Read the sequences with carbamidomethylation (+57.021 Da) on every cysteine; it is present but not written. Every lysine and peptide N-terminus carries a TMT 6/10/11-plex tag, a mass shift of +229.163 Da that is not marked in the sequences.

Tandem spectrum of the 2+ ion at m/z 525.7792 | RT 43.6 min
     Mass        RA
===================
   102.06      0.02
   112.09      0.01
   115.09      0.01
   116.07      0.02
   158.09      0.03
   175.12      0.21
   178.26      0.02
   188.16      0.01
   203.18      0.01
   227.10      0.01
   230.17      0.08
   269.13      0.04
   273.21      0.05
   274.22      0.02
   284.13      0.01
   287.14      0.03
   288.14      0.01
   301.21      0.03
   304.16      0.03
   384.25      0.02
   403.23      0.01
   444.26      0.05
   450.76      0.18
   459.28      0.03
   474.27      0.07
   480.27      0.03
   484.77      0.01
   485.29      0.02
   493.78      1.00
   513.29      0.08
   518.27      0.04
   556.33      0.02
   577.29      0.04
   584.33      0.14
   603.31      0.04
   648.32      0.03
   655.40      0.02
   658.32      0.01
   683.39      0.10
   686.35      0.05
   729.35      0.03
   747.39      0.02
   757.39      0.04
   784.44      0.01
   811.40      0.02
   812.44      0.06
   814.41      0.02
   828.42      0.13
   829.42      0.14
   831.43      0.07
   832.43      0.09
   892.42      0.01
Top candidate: AM[+15.9949]EAVER
Probability: 99%
Close rivals: nothing close
Formula: C40[13C]4H76N11[15N]O15S
Theoretical neutral mass: 1049.5378 Da
Precursor mass error: +5.7 ppm
Bond coverage: 6 of 6
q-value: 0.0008
Protein: 4Fe-4S ferredoxin-type domain-containing protein (Dhaf_2910, B8FYL0)
Position in protein: 71-77
Taxon: Desulfitobacterium hafniense
Neutral mass: 1049.544 Da
Cleavage: one end was not made by the enzyme
Residues the ladder does not order: none
Ion assignments: 493.78 precursor-CH4SO^2, 175.12 y1, 584.33 b4-CH4SO, 683.39 b5-CH4SO, 230.17 whole tag, 513.29 b3-CH4SO, 474.27 y4, 812.44 b6-CH4SO, 273.21 a1, 686.35 y6-CH4SO, 603.31 y5, 577.29 b3, 648.32 b4, 158.09 y1-NH3, 304.16 y2, 301.21 b1, 287.14 y2-NH3, 384.25 b2-CH4SO, 102.06 immonium E, 747.39 b5, 403.23 y3, 112.09 immonium R-NH3

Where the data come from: Organism of origin: Desulfitobacterium hafniense DCB-2. Conditions of this sample: strain: DCB-2; material: cells; extract: OFF-Gel peptide fraction; fraction: 02. For digestion, trypsin was used. For these measurements the instrument was Orbitrap Fusion Lumos and fragmentation was done by HCD.